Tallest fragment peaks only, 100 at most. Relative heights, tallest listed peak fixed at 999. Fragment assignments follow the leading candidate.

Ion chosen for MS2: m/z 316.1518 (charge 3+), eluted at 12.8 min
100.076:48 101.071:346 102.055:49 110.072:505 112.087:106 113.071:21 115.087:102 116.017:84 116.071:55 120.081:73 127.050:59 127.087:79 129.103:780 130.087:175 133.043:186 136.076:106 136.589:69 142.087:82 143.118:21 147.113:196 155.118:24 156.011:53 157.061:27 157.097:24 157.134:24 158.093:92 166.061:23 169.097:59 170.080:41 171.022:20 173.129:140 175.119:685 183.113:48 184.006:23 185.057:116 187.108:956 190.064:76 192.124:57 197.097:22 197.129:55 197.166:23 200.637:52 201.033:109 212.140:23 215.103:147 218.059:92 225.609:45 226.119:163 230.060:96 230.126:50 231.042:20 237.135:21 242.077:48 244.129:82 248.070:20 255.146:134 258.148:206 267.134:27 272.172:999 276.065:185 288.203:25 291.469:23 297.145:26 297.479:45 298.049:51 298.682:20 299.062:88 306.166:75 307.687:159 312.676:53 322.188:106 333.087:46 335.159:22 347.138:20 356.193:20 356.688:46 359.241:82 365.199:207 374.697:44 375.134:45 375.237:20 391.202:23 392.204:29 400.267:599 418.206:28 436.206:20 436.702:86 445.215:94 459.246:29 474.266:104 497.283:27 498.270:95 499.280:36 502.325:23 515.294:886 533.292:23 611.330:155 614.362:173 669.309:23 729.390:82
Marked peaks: 112.087 is imm R-NH3; 133.043 is imm C(cam); 136.589 is y_2 2+; 158.093 is y_1-NH3; 175.119 is y_1; 187.108 is int(DV-CO); 190.064 is a_2; 192.124 is y_3-NH3 2+; 200.637 is y_3 2+; 215.103 is int(DV); 218.059 is b_2; 244.129 is int(DK); 248.070 is int(C(cam)D-CO); 255.146 is y_2-NH3; 258.148 is y_4 2+; 272.172 is y_2; 276.065 is int(C(cam)D); 297.145 is y_7 3+; 298.682 is y_5-H2O 2+; 307.687 is y_5 2+; 333.087 is b_3; 356.193 is y_6-H2O 2+; 356.688 is y_6-NH3 2+; 365.199 is y_6 2+; 375.134 is int(C(cam)DV); 400.267 is y_3; 436.206 is y_7-H2O 2+; 436.702 is y_7-NH3 2+; 445.215 is y_7 2+; 497.283 is y_4-H2O; 498.270 is y_4-NH3; 515.294 is y_4; 614.362 is y_5; 729.390 is y_6
Top candidate: GC(cam)DVDKPR, probability 99%
PTMs: carbamidomethylation on C2
Elemental formula: C37H63N13O14S
Monoisotopic mass: 945.4338 Da
Matched intensity: 56%
Backbone bonds with an ion: 7 of 7
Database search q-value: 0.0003
Precursor neutral mass: 945.434 Da
Residues the ladder does not order: none

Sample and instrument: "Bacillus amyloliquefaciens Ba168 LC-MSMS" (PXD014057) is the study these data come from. The material is from Bacillus amyloliquefaciens. Sample details: strain: Ba168 (CGMCC 6462); material: culture supernatant proteins; medium: inorganic nitrogen medium (glucose, ammonium sulfate); time: 72 h; extract: ammonium sulfate precipitate, tryptic digest. The proteins underwent trypsin digestion. Acquisition was done on Q Exactive.